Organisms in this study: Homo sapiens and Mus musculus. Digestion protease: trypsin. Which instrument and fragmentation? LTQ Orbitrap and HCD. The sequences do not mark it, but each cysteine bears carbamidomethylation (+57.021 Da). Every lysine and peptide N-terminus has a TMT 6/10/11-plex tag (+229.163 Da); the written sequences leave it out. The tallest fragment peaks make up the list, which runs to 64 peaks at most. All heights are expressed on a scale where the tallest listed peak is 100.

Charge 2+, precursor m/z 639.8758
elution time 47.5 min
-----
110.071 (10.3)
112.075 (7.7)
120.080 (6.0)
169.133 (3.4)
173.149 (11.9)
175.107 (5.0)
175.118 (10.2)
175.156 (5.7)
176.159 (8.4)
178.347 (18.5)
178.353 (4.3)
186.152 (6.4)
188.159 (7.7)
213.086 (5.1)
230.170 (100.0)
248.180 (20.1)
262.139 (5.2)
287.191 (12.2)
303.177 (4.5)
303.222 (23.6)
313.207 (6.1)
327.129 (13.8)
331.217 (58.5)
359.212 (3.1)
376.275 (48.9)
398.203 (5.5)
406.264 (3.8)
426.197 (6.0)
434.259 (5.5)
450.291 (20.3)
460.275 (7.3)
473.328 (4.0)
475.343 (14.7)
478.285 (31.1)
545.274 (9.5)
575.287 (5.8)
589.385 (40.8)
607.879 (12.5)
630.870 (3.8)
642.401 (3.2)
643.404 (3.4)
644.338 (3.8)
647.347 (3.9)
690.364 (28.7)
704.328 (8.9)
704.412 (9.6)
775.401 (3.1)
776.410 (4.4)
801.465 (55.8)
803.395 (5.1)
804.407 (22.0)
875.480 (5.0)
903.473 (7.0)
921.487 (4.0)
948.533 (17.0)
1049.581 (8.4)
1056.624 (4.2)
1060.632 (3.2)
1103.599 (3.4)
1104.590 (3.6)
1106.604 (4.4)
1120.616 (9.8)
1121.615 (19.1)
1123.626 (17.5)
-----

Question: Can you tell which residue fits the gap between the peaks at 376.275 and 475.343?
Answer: Difference 99.068, in line with valine (V) (residue mass 99.068).

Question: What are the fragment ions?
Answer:
376.275	y1
475.343	y2
589.385	y3
704.412	y4
801.465	y5
948.533	y6
331.217	b1
478.285	b2
690.364	b4
804.407	b5
903.473	b6
460.275	b2-H2O
303.222	a1
450.291	a2
776.410	a5
875.480	a6
630.870	parent-H2O²⁺
213.086	int(PD)
327.129	int(PDN)
426.197	int(PDNV)
120.080	imm. F
230.170	tag ion

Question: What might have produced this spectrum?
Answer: TFPDNVK [secure]

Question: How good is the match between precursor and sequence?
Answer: Theoretical m/z 639.8765; mass error -1.2 ppm.